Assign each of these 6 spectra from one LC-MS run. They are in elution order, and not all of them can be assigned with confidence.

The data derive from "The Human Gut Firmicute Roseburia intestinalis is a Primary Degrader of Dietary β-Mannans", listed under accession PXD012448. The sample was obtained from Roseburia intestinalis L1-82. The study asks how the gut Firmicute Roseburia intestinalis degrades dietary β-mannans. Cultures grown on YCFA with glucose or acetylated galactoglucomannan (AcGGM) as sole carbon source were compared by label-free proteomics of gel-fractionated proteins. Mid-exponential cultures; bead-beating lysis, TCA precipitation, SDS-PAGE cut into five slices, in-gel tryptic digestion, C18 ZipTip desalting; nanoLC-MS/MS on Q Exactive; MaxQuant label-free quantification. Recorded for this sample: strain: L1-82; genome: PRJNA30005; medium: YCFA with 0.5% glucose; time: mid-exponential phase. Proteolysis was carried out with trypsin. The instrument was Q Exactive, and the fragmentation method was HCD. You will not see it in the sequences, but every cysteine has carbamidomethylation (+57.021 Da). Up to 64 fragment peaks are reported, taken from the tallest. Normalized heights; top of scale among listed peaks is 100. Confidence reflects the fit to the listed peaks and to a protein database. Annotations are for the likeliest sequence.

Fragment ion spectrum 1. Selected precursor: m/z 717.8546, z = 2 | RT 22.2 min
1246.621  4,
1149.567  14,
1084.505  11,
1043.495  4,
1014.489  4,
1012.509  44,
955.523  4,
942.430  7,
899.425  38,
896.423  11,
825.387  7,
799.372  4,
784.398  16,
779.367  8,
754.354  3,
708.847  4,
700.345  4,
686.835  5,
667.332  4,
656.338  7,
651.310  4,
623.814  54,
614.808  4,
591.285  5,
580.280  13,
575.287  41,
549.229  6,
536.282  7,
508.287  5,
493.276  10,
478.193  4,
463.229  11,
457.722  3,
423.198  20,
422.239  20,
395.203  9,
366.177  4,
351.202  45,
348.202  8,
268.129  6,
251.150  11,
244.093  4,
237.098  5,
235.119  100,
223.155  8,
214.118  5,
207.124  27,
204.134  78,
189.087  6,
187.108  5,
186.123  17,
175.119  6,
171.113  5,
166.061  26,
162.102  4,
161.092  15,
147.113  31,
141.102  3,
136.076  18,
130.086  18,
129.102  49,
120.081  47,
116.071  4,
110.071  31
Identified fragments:
y1 +K: 147.113
y2 +G: 204.134
y3 +F: 351.202
y4 +A: 422.239
y5 +A: 493.276
y6 +Y: 656.338
y8 +GA: 784.398
y9 +D: 899.425
y10 +L: 1012.509
y11 +H: 1149.567
y11++: 575.287
y12 +P: 1246.621
y12++: 623.814
y13++ +S: 667.332
b2 +TS: 189.087
b4 +PH: 423.198
b5 +L: 536.282
b6 +D: 651.310
b8 +GA: 779.367
b9 +Y: 942.430
b11 +AA: 1084.505
y1-H2O: 129.102
y1-NH3: 130.086
y2-H2O: 186.123
y2-NH3: 187.108
y12-H2O++: 614.808
b3-H2O: 268.129
a2: 161.092
a4: 395.203
a5: 508.287
parent-H2O++: 708.847
int PH-CO: 207.124
int HL-CO: 223.155
int PH: 235.119
int DGA: 244.093
int HL: 251.150
int PHL: 348.202
int HLD: 366.177
int PHLD: 463.229
int PHLDGA: 591.285
immonium H: 110.071
immonium F: 120.081
immonium Y: 136.076
Proposed peptide: TSPHLDGAYAAFGK
Chance of being right: 0.99
Other possibilities: nothing close
Error: +0.5 ppm | Share of listed intensity explained: 87% | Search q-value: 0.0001

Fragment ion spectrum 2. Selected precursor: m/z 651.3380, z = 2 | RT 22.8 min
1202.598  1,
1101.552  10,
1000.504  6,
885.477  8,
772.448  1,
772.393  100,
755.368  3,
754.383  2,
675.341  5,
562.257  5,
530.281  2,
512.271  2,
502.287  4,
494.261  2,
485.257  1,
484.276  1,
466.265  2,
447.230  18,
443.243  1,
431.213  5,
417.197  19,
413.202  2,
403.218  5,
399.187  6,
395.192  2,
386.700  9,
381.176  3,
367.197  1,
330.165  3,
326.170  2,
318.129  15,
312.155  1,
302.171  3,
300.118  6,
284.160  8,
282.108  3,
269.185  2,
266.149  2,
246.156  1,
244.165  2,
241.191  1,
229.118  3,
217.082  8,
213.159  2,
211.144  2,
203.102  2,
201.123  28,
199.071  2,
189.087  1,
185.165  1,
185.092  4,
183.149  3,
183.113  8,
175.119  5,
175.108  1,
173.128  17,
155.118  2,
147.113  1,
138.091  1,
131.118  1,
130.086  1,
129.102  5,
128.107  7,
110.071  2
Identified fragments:
y1 +R: 175.119
y2 +A: 246.156
y4 +SN: 447.230
y5 +D: 562.257
y6 +L: 675.341
y7 +P: 772.393
y7++: 386.700
y8 +I: 885.477
y8++: 443.243
y9 +D: 1000.504
y10 +T: 1101.552
y11 +T: 1202.598
b2 +VT: 201.123
b3 +T: 302.171
b4 +D: 417.197
b5 +I: 530.281
y7-H2O: 754.383
y7-NH3: 755.368
b2-H2O: 183.113
b3-H2O: 284.160
b4-H2O: 399.187
b5-H2O: 512.271
a2: 173.128
a5: 502.287
int TT-CO: 175.108
int IP-CO: 183.149
int TT-H2O: 185.092
int TD-CO: 189.087
int TD-H2O: 199.071
int TT: 203.102
int IP: 211.144
int TD: 217.082
int DI: 229.118
int TTD-H2O: 300.118
int TDI-H2O: 312.155
int TTD: 318.129
int DIP: 326.170
int TDI: 330.165
int PLDS: 413.202
int TTDI: 431.213
Proposed peptide: VTTDIPLDSNAR
Chance of being right: 0.99
Other possibilities: nothing close
Error: -0.7 ppm | Share of listed intensity explained: 86% | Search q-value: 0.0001

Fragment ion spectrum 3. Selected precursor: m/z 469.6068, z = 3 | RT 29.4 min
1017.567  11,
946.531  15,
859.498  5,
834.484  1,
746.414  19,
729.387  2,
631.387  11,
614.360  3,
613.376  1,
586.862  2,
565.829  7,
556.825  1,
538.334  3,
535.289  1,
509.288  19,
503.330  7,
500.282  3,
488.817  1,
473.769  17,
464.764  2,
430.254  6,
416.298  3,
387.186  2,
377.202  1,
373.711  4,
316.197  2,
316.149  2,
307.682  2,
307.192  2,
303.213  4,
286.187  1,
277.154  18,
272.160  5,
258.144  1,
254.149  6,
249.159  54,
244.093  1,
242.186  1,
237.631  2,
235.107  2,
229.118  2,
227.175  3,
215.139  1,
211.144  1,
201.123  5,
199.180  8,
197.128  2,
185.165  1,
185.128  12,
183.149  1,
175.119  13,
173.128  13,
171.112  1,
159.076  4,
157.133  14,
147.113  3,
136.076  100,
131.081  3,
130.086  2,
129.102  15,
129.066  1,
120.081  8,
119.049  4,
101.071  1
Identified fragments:
y1 +R: 175.119
y2 +K: 303.213
y3 +L: 416.298
y4 +S: 503.330
y5 +Q: 631.387
y5++: 316.197
y6 +D: 746.414
y6++: 373.711
y7 +L: 859.498
y7++: 430.254
y8 +S: 946.531
y8++: 473.769
y9 +A: 1017.567
y9++: 509.288
y10++ +I: 565.829
b2 +YL: 277.154
y2-NH3: 286.187
y5-H2O: 613.376
y5-NH3: 614.360
y5-H2O++: 307.192
y5-NH3++: 307.682
y6-NH3: 729.387
y8-H2O++: 464.764
y9-H2O++: 500.282
y10-H2O++: 556.825
a2: 249.159
int AS-CO: 131.081
int IA-CO: 157.133
int AS: 159.076
int SL-CO: 173.128
int IA: 185.128
int LI-CO: 199.180
int SL: 201.123
int LI: 227.175
int LD: 229.118
int LK: 242.186
int DQ: 244.093
int IAS-H2O: 254.149
int IAS: 272.160
int SLD: 316.149
int ASLD: 387.186
immonium Q: 101.071
immonium Y: 136.076
Proposed peptide: YLIASLDQSLKR
Chance of being right: 0.99
Other possibilities: nothing close
Error: +4.0 ppm | Share of listed intensity explained: 88% | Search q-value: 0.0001

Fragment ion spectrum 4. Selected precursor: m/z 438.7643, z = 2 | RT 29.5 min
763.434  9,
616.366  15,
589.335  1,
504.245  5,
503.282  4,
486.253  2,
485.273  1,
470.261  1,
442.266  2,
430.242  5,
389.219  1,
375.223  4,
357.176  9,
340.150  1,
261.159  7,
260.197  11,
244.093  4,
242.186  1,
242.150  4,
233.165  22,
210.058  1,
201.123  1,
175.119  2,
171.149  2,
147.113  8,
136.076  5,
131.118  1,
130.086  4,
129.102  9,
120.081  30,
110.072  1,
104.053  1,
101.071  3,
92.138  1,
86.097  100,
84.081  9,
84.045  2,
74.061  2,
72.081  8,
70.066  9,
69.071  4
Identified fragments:
y1 +K: 147.113
y2 +L: 260.197
y6: 763.434
b2 +LQ: 242.150
b3 +D: 357.176
b4 +F: 504.245
y1-H2O: 129.102
y1-NH3: 130.086
y2-H2O: 242.186
b3-NH3: 340.150
int FL-CO: 233.165
int QD: 244.093
int FL: 261.159
immonium Q-NH3: 84.045
immonium K-NH3: 84.081
immonium L/I: 86.097
immonium Q: 101.071
immonium F: 120.081
Proposed peptide: LQDFLLK
Chance of being right: 0.50
Other possibilities: LQDFLIK [0.50]

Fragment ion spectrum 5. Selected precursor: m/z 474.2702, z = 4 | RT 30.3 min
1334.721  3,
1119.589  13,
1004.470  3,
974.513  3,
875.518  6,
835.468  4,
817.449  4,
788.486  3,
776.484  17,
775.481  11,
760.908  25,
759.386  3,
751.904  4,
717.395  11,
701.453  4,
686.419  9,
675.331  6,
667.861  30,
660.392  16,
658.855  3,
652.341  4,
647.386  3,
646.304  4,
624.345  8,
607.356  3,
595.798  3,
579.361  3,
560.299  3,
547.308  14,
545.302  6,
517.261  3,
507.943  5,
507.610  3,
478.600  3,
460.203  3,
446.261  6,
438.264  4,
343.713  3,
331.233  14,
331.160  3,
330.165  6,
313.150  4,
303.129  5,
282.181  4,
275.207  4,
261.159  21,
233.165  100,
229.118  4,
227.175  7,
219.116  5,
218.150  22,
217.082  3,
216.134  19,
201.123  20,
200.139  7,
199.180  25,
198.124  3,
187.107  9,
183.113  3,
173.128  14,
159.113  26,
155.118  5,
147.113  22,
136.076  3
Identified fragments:
y1 +K: 147.113
y2 +A: 218.150
y3 +I: 331.233
y4 +D: 446.261
y5 +T: 547.308
y6 +L: 660.392
y7 +K: 788.486
y8 +S: 875.518
y8++: 438.264
y10 +DE: 1119.589
y10++: 560.299
y11++ +K: 624.345
y12 +S: 1334.721
y12++: 667.861
y13++ +V: 717.395
y13+++: 478.600
y14++ +S: 760.908
y14+++: 507.610
y15++ +L: 817.449
y15+++: 545.302
b2 +FI: 261.159
y2-H2O: 200.139
y2-NH3: 201.123
y12-H2O++: 658.855
y14-H2O++: 751.904
a2: 233.165
int SV-CO: 159.113
int SV: 187.107
int SK-H2O: 198.124
int IL-CO: 199.180
int SK: 216.134
int ES: 217.082
int IL: 227.175
int DI: 229.118
int SKD-H2O: 313.150
int LTD: 330.165
int SKD: 331.160
int SKDE: 460.203
y14+++ 13C: 507.943
Proposed peptide: FILSVSKDESKLTDIAK
Chance of being right: 0.99
Other possibilities: nothing close
Error: +3.1 ppm | Share of listed intensity explained: 79% | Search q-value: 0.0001

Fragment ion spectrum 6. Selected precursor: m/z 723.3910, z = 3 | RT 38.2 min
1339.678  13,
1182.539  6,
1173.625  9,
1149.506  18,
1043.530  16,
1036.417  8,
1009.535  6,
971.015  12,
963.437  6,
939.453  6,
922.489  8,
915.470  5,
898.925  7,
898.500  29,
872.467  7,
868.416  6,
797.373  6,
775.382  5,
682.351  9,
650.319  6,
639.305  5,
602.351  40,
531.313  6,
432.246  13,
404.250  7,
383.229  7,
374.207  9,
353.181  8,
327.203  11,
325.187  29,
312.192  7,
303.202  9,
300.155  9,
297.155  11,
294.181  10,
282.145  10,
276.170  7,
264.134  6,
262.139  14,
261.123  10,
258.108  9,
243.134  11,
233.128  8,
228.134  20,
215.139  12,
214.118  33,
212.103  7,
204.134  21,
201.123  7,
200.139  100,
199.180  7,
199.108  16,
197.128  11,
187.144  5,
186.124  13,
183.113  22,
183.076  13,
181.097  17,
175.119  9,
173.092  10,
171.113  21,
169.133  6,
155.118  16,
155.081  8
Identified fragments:
y2 +GK: 204.134
y3 +V: 303.202
y4 +T: 404.250
y6 +PT: 602.351
y9 +PAQ: 898.500
y11 +FQ: 1173.625
y17++: 922.489
y18++ +P: 971.015
b2 +NL: 228.134
b3 +P: 325.187
y2-H2O: 186.124
y10-NH3: 1009.535
a2: 200.139
int PTT-H2O: 282.145
int LPT-H2O: 294.181
int QPA: 297.155
int PTT: 300.155
int LPT: 312.192
int PTLA: 383.229
Proposed peptide: NLPTLAFTHFQPAQPTTVGK
Chance of being right: 0.90
Other possibilities: nothing close
Error: +4.0 ppm | Share of listed intensity explained: 44% | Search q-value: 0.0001